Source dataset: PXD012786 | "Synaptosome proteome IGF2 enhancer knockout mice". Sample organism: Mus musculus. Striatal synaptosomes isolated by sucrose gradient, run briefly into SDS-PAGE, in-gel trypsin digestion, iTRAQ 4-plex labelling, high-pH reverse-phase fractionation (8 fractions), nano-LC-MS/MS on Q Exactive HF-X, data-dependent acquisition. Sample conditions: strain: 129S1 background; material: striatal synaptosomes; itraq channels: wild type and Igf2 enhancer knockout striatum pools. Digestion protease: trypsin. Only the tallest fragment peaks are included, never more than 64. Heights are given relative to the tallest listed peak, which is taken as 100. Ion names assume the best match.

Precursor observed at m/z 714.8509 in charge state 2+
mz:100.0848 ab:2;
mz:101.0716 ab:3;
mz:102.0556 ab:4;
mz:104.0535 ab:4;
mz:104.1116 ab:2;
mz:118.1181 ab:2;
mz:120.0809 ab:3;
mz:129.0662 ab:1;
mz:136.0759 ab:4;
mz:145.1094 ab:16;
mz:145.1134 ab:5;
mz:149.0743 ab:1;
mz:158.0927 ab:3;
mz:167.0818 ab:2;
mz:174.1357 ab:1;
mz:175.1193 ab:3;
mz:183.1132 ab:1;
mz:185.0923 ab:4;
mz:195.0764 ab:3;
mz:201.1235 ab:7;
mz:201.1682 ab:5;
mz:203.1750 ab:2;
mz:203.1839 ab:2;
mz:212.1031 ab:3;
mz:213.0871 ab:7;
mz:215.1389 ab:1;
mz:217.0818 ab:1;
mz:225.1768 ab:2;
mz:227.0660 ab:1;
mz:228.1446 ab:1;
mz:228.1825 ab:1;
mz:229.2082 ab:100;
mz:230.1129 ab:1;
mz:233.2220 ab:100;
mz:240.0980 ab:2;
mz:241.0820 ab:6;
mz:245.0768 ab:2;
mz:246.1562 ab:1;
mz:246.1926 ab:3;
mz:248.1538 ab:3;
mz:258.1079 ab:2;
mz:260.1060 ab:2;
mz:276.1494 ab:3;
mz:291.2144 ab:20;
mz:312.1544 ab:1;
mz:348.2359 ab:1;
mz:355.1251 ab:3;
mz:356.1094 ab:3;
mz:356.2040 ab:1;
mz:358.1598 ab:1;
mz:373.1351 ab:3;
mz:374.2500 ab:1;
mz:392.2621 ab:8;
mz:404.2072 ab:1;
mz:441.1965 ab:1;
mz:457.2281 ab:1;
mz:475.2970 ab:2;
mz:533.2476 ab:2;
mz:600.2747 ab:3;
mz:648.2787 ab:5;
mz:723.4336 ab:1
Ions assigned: y1 at 291.2144, y2 at 392.2621, b1 at 276.1494, b2 at 404.2072, b3 at 533.2476, b4 at 648.2787, y2-H2O at 374.2500, y3-CH4SO at 475.2970, a1 at 248.1538, Q immonium at 101.0716, E immonium at 102.0556, M immonium at 104.0535, cleaved tag at 145.1094
Candidate: [iTRAQ4plex]-MQEDIEM[Oxidation]TK[iTRAQ4plex]
How sure: probable, 90%
Modifications: an iTRAQ 4-plex tag on the N-terminus, oxidation on M7 and an iTRAQ 4-plex tag on K9
Precursor error: -0.5 ppm
Cleavages seen: 6 of 8
Precursor neutral mass: 1427.687 Da
Stretches of unproven order: I5-M7